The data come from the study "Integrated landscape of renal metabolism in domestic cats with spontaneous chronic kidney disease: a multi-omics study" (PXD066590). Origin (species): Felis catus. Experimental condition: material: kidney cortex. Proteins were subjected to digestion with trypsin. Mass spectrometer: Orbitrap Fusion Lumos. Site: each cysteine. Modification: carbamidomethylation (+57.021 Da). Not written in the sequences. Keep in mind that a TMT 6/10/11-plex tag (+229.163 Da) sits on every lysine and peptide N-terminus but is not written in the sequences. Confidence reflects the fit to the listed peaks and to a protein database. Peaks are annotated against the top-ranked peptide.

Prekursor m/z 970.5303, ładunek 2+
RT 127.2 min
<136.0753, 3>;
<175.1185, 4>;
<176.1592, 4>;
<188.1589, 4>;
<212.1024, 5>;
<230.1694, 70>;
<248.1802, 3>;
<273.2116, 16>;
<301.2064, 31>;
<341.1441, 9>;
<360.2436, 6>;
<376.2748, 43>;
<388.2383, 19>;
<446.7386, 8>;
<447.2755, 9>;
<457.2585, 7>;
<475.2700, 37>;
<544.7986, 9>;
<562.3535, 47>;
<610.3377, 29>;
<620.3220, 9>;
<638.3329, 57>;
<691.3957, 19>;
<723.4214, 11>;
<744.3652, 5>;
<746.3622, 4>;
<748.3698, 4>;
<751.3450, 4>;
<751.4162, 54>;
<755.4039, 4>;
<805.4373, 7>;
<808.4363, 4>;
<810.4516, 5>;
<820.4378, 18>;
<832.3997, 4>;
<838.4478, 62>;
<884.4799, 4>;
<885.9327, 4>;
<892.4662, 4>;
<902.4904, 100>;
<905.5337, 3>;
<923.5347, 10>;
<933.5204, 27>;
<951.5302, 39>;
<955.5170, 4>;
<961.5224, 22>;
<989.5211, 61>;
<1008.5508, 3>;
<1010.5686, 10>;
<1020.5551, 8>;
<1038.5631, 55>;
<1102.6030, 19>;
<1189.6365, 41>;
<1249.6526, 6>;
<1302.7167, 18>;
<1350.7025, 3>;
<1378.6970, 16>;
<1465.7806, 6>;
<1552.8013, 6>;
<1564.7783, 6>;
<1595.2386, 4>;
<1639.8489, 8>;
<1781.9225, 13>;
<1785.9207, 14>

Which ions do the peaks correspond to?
[(376.2748, "y1"), (562.3535, "y2"), (691.3957, "y3"), (805.4373, "y4"), (902.4904, "y5"), (989.5211, "y6"), (1102.6030, "y7"), (1189.6365, "y8"), (1302.7167, "y9"), (1465.7806, "y10"), (1639.8489, "y12"), (301.2064, "b1"), (388.2383, "b2"), (475.2700, "b3"), (638.3329, "b4"), (751.4162, "b5"), (838.4478, "b6"), (951.5302, "b7"), (1038.5631, "b8"), (1249.6526, "b10"), (1378.6970, "b11"), (1564.7783, "b12"), (884.4799, "y5-H2O"), (457.2585, "b3-H2O"), (620.3220, "b4-H2O"), (933.5204, "b7-H2O"), (1020.5551, "b8-H2O"), (273.2116, "a1"), (360.2436, "a2"), (447.2755, "a3"), (610.3377, "a4"), (723.4214, "a5"), (810.4516, "a6"), (923.5347, "a7"), (1010.5686, "a8"), (1350.7025, "a11"), (961.5224, "precursor-H2O(2+)"), (212.1024, "internal-PN"), (341.1441, "internal-PNE"), (136.0753, "Imm-Y"), (230.1694, "whole tag")]

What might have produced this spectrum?
1. ASSYLSLSPNEWK (prob. 99%)

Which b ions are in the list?
b1, b2, b3, b4, b5, b6, b7, b8, b10, b11 and b12.